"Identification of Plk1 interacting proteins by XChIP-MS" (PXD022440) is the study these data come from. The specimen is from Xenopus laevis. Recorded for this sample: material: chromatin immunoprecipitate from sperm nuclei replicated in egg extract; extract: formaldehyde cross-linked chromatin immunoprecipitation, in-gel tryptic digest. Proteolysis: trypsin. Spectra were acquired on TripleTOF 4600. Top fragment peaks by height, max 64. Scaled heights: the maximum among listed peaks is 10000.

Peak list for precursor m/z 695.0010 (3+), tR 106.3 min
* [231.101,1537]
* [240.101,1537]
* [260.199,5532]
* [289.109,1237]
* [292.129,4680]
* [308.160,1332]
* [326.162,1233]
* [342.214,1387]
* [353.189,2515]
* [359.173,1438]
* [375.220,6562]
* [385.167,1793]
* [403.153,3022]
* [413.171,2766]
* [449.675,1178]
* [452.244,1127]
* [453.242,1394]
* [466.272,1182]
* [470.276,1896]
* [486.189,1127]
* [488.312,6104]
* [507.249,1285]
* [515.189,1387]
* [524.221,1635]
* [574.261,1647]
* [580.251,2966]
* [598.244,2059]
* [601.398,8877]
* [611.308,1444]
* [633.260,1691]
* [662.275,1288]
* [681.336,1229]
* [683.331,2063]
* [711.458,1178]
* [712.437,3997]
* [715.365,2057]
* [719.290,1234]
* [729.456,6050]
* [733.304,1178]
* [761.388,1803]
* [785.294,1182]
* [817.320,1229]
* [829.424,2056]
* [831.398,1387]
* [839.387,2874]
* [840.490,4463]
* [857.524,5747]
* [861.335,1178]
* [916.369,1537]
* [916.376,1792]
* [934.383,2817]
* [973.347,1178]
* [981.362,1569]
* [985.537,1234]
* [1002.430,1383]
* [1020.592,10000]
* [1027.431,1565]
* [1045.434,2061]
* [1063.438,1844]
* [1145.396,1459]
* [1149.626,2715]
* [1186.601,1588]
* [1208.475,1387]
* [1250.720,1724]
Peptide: none found